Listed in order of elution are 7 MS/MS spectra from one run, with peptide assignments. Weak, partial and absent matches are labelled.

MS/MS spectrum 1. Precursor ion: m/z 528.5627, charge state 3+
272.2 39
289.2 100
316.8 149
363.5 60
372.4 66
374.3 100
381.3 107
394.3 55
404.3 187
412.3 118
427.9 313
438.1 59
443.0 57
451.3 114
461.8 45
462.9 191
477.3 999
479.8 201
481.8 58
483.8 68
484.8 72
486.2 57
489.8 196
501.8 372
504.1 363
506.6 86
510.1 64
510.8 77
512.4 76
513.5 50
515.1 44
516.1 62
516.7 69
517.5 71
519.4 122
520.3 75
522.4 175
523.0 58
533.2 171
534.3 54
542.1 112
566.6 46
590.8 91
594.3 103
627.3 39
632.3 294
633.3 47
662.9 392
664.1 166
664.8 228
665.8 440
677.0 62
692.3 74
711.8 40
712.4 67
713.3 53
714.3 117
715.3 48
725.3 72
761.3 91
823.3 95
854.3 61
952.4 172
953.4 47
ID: (tmtpro)-GS(ph)YMEVEDNR (99%)
Theoretical neutral mass: 1582.6659 Da | Error: +0.2 ppm | Intensity explained: 30% | Backbone bonds with an ion: 6 of 9 | Protein match: Aquaporin-4 (Aqp4, P55088) | Protein's organism: Mus musculus | Stretches of unproven order: G1-Y3, N9-R10
Peak assignments:
272.2 39 y2-NH3
289.2 100 y2
316.8 149 y5^2
363.5 60 unknown
372.4 66 unknown
374.3 100 unknown
381.3 107 y6^2
394.3 55 unknown
404.3 187 y3
412.3 118 b4^2
427.9 313 b5-H3PO4^2
438.1 59 unknown
443.0 57 unknown
451.3 114 unknown
461.8 45 unknown
462.9 191 unknown
477.3 999 unknown
479.8 201 unknown
481.8 58 unknown
483.8 68 unknown
484.8 72 unknown
486.2 57 unknown
489.8 196 unknown
501.8 372 unknown
504.1 363 unknown
506.6 86 unknown
510.1 64 unknown
510.8 77 unknown
512.4 76 unknown
513.5 50 unknown
515.1 44 unknown
516.1 62 unknown
516.7 69 unknown
517.5 71 unknown
519.4 122 y8-H2O^2
520.3 75 unknown
522.4 175 unknown
523.0 58 unknown
533.2 171 y4
534.3 54 y4 13C
542.1 112 b7-H3PO4^2
566.6 46 unknown
590.8 91 b7^2
594.3 103 b3-H3PO4
627.3 39 unknown
632.3 294 y5
633.3 47 y5 13C
662.9 392 unknown
664.1 166 unknown
664.8 228 unknown
665.8 440 unknown
677.0 62 unknown
692.3 74 b3
711.8 40 unknown
712.4 67 unknown
713.3 53 unknown
714.3 117 unknown
715.3 48 unknown
725.3 72 b4-H3PO4
761.3 91 y6
823.3 95 b4
854.3 61 unknown
952.4 172 b5
953.4 47 unknown

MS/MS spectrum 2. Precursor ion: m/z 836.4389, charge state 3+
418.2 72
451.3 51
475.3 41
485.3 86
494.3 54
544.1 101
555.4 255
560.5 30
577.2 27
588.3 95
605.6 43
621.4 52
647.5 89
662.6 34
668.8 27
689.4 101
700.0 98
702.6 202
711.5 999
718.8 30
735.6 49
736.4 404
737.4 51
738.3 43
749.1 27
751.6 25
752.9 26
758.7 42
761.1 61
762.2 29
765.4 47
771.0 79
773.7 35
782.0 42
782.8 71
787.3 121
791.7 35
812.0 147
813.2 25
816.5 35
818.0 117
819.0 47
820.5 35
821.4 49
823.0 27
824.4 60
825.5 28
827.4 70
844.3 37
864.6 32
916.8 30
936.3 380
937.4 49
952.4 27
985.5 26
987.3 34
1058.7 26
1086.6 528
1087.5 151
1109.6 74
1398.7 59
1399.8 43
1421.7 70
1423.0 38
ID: (tmtpro)-SPPDQSAVPNTPPST(ph)PVK(tmtpro) (80%) / (tmtpro)-SPPDQSAVPNTPPS(ph)TPVK(tmtpro) (20%)
Same sequence; the site is what is uncertain.
Protein match: Alpha-adducin (Add1, Q9QYC0) | Protein's organism: Mus musculus
Peak assignments under the best match:
418.2 72 unknown
451.3 51 y1
475.3 41 unknown
485.3 86 unknown
494.3 54 unknown
544.1 101 b8^2
555.4 255 y7^2
560.5 30 unknown
577.2 27 unknown
588.3 95 unknown
605.6 43 unknown
621.4 52 unknown
647.5 89 y3
662.6 34 unknown
668.8 27 unknown
689.4 101 unknown
700.0 98 b11^2
702.6 202 y10-H2O^2
711.5 999 y10^2
718.8 30 unknown
735.6 49 unknown
736.4 404 unknown
737.4 51 unknown
738.3 43 unknown
749.1 27 unknown
751.6 25 unknown
752.9 26 unknown
758.7 42 unknown
761.1 61 y11^2
762.2 29 unknown
765.4 47 unknown
771.0 79 unknown
773.7 35 unknown
782.0 42 unknown
782.8 71 unknown
787.3 121 y12-H2O^2
791.7 35 unknown
812.0 147 unknown
813.2 25 unknown
816.5 35 unknown
818.0 117 unknown
819.0 47 unknown
820.5 35 unknown
821.4 49 unknown
823.0 27 unknown
824.4 60 unknown
825.5 28 unknown
827.4 70 unknown
844.3 37 unknown
864.6 32 unknown
916.8 30 unknown
936.3 380 unknown
937.4 49 unknown
952.4 27 unknown
985.5 26 unknown
987.3 34 unknown
1058.7 26 unknown
1086.6 528 b8
1087.5 151 b8 13C
1109.6 74 y7
1398.7 59 b11
1399.8 43 b11 13C
1421.7 70 y10
1423.0 38 unknown

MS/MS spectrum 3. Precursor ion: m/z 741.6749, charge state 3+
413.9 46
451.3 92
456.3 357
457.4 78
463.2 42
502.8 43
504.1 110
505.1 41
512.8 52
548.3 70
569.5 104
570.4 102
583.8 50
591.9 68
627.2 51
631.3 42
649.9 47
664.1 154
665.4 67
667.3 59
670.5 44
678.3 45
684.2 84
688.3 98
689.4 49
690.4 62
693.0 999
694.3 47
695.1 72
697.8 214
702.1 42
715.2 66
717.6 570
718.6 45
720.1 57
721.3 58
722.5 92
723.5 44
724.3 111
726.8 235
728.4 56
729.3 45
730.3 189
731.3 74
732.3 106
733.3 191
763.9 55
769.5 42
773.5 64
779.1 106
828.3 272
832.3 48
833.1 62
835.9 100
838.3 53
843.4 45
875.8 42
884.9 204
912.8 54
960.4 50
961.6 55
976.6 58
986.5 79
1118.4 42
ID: (tmtpro)-EDDPAQDS(ph)GPEELPLAR (90%)
Theoretical neutral mass: 2222.0065 Da | Error: -1.6 ppm | Intensity explained: 22% | Backbone bonds with an ion: 6 of 16 | Protein match: Retinoblastoma-associated protein (Rb1, P13405) | Protein's organism: Mus musculus | Stretches of unproven order: E1-D3, D7-E12, P14-R17
Peak assignments:
413.9 46 unknown
451.3 92 unknown
456.3 357 y4
457.4 78 y4 13C
463.2 42 unknown
502.8 43 unknown
504.1 110 unknown
505.1 41 unknown
512.8 52 unknown
548.3 70 unknown
569.5 104 y5
570.4 102 unknown
583.8 50 unknown
591.9 68 unknown
627.2 51 unknown
631.3 42 unknown
649.9 47 unknown
664.1 154 b3
665.4 67 unknown
667.3 59 unknown
670.5 44 unknown
678.3 45 unknown
684.2 84 unknown
688.3 98 unknown
689.4 49 unknown
690.4 62 unknown
693.0 999 unknown
694.3 47 unknown
695.1 72 unknown
697.8 214 unknown
702.1 42 unknown
715.2 66 unknown
717.6 570 unknown
718.6 45 unknown
720.1 57 unknown
721.3 58 unknown
722.5 92 unknown
723.5 44 unknown
724.3 111 unknown
726.8 235 unknown
728.4 56 unknown
729.3 45 unknown
730.3 189 unknown
731.3 74 unknown
732.3 106 y13^2
733.3 191 a4
763.9 55 unknown
769.5 42 unknown
773.5 64 unknown
779.1 106 b12-H3PO4^2
828.3 272 b12^2
832.3 48 b5
833.1 62 unknown
835.9 100 unknown
838.3 53 unknown
843.4 45 unknown
875.8 42 unknown
884.9 204 unknown
912.8 54 unknown
960.4 50 b6
961.6 55 unknown
976.6 58 unknown
986.5 79 unknown
1118.4 42 unknown

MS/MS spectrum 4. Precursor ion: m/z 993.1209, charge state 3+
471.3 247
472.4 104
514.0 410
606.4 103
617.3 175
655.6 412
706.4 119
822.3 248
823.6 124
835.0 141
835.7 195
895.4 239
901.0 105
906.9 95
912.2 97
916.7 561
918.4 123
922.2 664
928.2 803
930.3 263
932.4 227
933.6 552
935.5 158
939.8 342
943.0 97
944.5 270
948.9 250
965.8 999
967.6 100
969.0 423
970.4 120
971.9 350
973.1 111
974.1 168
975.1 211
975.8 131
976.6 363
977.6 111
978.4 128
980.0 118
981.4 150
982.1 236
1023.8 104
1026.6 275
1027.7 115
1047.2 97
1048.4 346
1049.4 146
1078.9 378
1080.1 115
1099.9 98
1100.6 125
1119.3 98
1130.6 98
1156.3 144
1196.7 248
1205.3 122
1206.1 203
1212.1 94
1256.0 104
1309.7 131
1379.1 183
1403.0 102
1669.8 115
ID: (tmtpro)-SRS(ph)PVDSPVPASM(ox)FAPEPSS(ph)PGAAR (55%) / (tmtpro)-SRS(ph)PVDSPVPASM(ox)FAPEPS(ph)SPGAAR (15%) / (tmtpro)-S(ph)RSPVDSPVPASM(ox)FAPEPSS(ph)PGAAR (10%) / (tmtpro)-SRSPVDS(ph)PVPASM(ox)FAPEPSS(ph)PGAAR (5%) / anything else (15%)
Same sequence; the site is what is uncertain.
Protein match: GTP-binding protein 1 (Gtpbp1, O08582) | Protein's organism: Mus musculus
Peak assignments under the best match:
471.3 247 y5
472.4 104 y5 13C
514.0 410 b6^2
606.4 103 unknown
617.3 175 b3-H3PO4
655.6 412 b9^2
706.4 119 unknown
822.3 248 y8
823.6 124 unknown
835.0 141 y16^2
835.7 195 y17-H3PO4^2
895.4 239 unknown
901.0 105 unknown
906.9 95 unknown
912.2 97 unknown
916.7 561 b15-H3PO4^2
918.4 123 unknown
922.2 664 unknown
928.2 803 unknown
930.3 263 b14^2
932.4 227 unknown
933.6 552 unknown
935.5 158 unknown
939.8 342 unknown
943.0 97 unknown
944.5 270 unknown
948.9 250 unknown
965.8 999 b15^2
967.6 100 y19-H2O^2
969.0 423 unknown
970.4 120 unknown
971.9 350 unknown
973.1 111 unknown
974.1 168 unknown
975.1 211 unknown
975.8 131 unknown
976.6 363 y19^2
977.6 111 unknown
978.4 128 unknown
980.0 118 unknown
981.4 150 unknown
982.1 236 unknown
1023.8 104 unknown
1026.6 275 b6
1027.7 115 b6 13C
1047.2 97 unknown
1048.4 346 y10
1049.4 146 y10 13C
1078.9 378 b17^2
1080.1 115 unknown
1099.9 98 unknown
1100.6 125 unknown
1119.3 98 y11
1130.6 98 unknown
1156.3 144 unknown
1196.7 248 unknown
1205.3 122 b20-H3PO4^2
1206.1 203 unknown
1212.1 94 unknown
1256.0 104 unknown
1309.7 131 b9
1379.1 183 unknown
1403.0 102 unknown
1669.8 115 y17-H3PO4

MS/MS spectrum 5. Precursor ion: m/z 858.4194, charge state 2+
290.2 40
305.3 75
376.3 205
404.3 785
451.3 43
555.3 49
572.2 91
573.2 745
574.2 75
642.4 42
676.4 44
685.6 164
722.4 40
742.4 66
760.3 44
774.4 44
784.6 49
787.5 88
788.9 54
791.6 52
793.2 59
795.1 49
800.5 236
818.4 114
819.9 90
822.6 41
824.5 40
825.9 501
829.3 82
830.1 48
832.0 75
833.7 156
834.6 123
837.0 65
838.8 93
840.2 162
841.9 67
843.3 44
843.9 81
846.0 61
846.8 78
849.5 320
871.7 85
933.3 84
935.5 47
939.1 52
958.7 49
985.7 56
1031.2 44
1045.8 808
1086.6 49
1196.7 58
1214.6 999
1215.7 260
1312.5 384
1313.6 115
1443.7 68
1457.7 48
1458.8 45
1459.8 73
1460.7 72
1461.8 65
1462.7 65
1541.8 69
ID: (tmtpro)-VPAIGSFS(ph)PGEDR (95%)
Theoretical neutral mass: 1714.8252 Da | Error: -0.6 ppm | Intensity explained: 59% | Backbone bonds with an ion: 8 of 12 | Protein match: Myosin light chain kinase, smooth muscle (Mylk, Q6PDN3) | Protein's organism: Mus musculus | Stretches of unproven order: P2-A3, F7-S8, P9-E11
Peak assignments:
290.2 40 y2
305.3 75 unknown
376.3 205 a1
404.3 785 b1
451.3 43 unknown
555.3 49 unknown
572.2 91 b3
573.2 745 y5
574.2 75 y5 13C
642.4 42 y6-H3PO4
676.4 44 unknown
685.6 164 b4
722.4 40 unknown
742.4 66 b5
760.3 44 unknown
774.4 44 unknown
784.6 49 unknown
787.5 88 unknown
788.9 54 unknown
791.6 52 unknown
793.2 59 unknown
795.1 49 unknown
800.5 236 unknown
818.4 114 unknown
819.9 90 unknown
822.6 41 unknown
824.5 40 unknown
825.9 501 unknown
829.3 82 b6
830.1 48 b6 13C
832.0 75 unknown
833.7 156 unknown
834.6 123 unknown
837.0 65 unknown
838.8 93 unknown
840.2 162 unknown
841.9 67 unknown
843.3 44 unknown
843.9 81 unknown
846.0 61 unknown
846.8 78 unknown
849.5 320 precursor-H2O^2
871.7 85 unknown
933.3 84 y9-H3PO4
935.5 47 unknown
939.1 52 unknown
958.7 49 b7-H2O
985.7 56 unknown
1031.2 44 y9
1045.8 808 b8-H3PO4
1086.6 49 unknown
1196.7 58 unknown
1214.6 999 y12-H3PO4
1215.7 260 unknown
1312.5 384 y12
1313.6 115 y12 13C
1443.7 68 b12-H3PO4
1457.7 48 unknown
1458.8 45 unknown
1459.8 73 unknown
1460.7 72 unknown
1461.8 65 unknown
1462.7 65 unknown
1541.8 69 b12

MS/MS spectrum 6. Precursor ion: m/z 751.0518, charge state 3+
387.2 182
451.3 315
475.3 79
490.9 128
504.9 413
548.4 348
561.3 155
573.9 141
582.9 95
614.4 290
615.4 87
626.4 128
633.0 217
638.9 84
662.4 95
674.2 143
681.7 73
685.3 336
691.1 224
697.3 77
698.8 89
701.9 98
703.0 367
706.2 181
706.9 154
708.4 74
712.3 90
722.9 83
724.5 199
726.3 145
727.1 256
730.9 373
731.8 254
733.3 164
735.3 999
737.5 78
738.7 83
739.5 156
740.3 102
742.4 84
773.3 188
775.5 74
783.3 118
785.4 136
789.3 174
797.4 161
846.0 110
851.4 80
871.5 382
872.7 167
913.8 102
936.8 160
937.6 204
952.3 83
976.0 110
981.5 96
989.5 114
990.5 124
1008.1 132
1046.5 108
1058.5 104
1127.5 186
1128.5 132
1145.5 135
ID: (tmtpro)-VAPLWHSS(ph)SEVLSLADR (90%) / (tmtpro)-VAPLWHSSS(ph)EVLSLADR (5%)
Same sequence; the site is what is uncertain.
Theoretical neutral mass: 2250.1370 Da | Error: -1.5 ppm | Intensity explained: 40% | Backbone bonds with an ion: 11 of 16 | Protein match: Signal-induced proliferation-associated 1-like protein 1 (Sipa1l1, Q8C0T5) | Protein's organism: Mus musculus | Stretches of unproven order: V1-A2, P3-L4, S13-A15, D16-R17
Peak assignments under the best match:
387.2 182 y7^2
451.3 315 y8^2
475.3 79 b2
490.9 128 unknown
504.9 413 b6^2
548.4 348 b7^2
561.3 155 y5
573.9 141 unknown
582.9 95 b8-H3PO4^2
614.4 290 unknown
615.4 87 unknown
626.4 128 b9-H3PO4^2
633.0 217 unknown
638.9 84 unknown
662.4 95 unknown
674.2 143 y6
681.7 73 y12-H2O^2
685.3 336 b4
691.1 224 y12^2 or b10-H3PO4^2
697.3 77 unknown
698.8 89 unknown
701.9 98 unknown
703.0 367 unknown
706.2 181 unknown
706.9 154 unknown
708.4 74 unknown
712.3 90 unknown
722.9 83 unknown
724.5 199 unknown
726.3 145 unknown
727.1 256 unknown
730.9 373 b10-H2O^2
731.8 254 unknown
733.3 164 unknown
735.3 999 unknown
737.5 78 unknown
738.7 83 unknown
739.5 156 unknown
740.3 102 unknown
742.4 84 unknown
773.3 188 y7
775.5 74 unknown
783.3 118 unknown
785.4 136 unknown
789.3 174 b11^2
797.4 161 unknown
846.0 110 b12^2
851.4 80 unknown
871.5 382 b5
872.7 167 b5 13C
913.8 102 unknown
936.8 160 unknown
937.6 204 unknown
952.3 83 unknown
976.0 110 unknown
981.5 96 b15^2
989.5 114 y9
990.5 124 b6-H2O or b16-H3PO4^2
1008.1 132 unknown
1046.5 108 unknown
1058.5 104 unknown
1127.5 186 unknown
1128.5 132 unknown
1145.5 135 y11-H3PO4

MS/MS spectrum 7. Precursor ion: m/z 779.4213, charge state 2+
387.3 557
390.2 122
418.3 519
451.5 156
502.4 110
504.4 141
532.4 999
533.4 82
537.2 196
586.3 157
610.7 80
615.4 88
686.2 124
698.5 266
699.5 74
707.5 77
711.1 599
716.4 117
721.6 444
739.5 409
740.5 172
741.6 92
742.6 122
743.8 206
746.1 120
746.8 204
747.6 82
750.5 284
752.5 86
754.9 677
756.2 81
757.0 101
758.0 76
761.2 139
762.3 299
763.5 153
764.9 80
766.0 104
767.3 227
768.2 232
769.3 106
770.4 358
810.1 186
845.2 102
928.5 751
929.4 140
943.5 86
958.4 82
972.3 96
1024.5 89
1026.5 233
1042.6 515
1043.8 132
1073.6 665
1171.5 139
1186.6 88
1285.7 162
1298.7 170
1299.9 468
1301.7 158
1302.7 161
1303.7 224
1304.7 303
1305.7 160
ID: (tmtpro)-LNPS(ph)FLDLVR (99%)
Theoretical neutral mass: 1556.8288 Da | Error: -0.5 ppm | Intensity explained: 44% | Backbone bonds with an ion: 6 of 9 | Protein match: Solute carrier family 22 member 2 (Slc22a2, O70577) | Protein's organism: Mus musculus | Stretches of unproven order: P3-S4, L8-R10
Peak assignments:
387.3 557 y3
390.2 122 a1
418.3 519 b1
451.5 156 unknown
502.4 110 y4
504.4 141 a2
532.4 999 b2
533.4 82 b2 13C
537.2 196 unknown
586.3 157 unknown
610.7 80 unknown
615.4 88 y5
686.2 124 unknown
698.5 266 b4-H3PO4
699.5 74 b4-H3PO4 13C
707.5 77 unknown
711.1 599 unknown
716.4 117 unknown
721.6 444 unknown
739.5 409 unknown
740.5 172 unknown
741.6 92 unknown
742.6 122 unknown
743.8 206 unknown
746.1 120 unknown
746.8 204 unknown
747.6 82 unknown
750.5 284 unknown
752.5 86 unknown
754.9 677 unknown
756.2 81 unknown
757.0 101 unknown
758.0 76 unknown
761.2 139 unknown
762.3 299 y6
763.5 153 y6 13C
764.9 80 unknown
766.0 104 unknown
767.3 227 unknown
768.2 232 unknown
769.3 106 unknown
770.4 358 precursor-H2O^2
810.1 186 unknown
845.2 102 unknown
928.5 751 y8-H3PO4
929.4 140 unknown
943.5 86 b5
958.4 82 unknown
972.3 96 unknown
1024.5 89 unknown
1026.5 233 y8
1042.6 515 y9-H3PO4
1043.8 132 unknown
1073.6 665 b7-H3PO4
1171.5 139 b7
1186.6 88 b8-H3PO4
1285.7 162 b9-H3PO4
1298.7 170 unknown
1299.9 468 unknown
1301.7 158 unknown
1302.7 161 unknown
1303.7 224 unknown
1304.7 303 unknown
1305.7 160 unknown

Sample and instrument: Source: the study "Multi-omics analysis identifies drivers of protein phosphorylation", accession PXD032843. Organism of origin: Mus musculus. Experimental condition: strain: Collaborative Cross strains (mixed in multiplex); material: kidney; treatment: fasted 6 hours; extract: Fe-NTA phosphopeptide enrichment; multiplexed samples: male and female mice of 58 Collaborative Cross strains plus pooled reference. The protease used was trypsin. For these spectra the fragmentation method was CID. The fragment scans are low resolution (about ±0.5 m/z).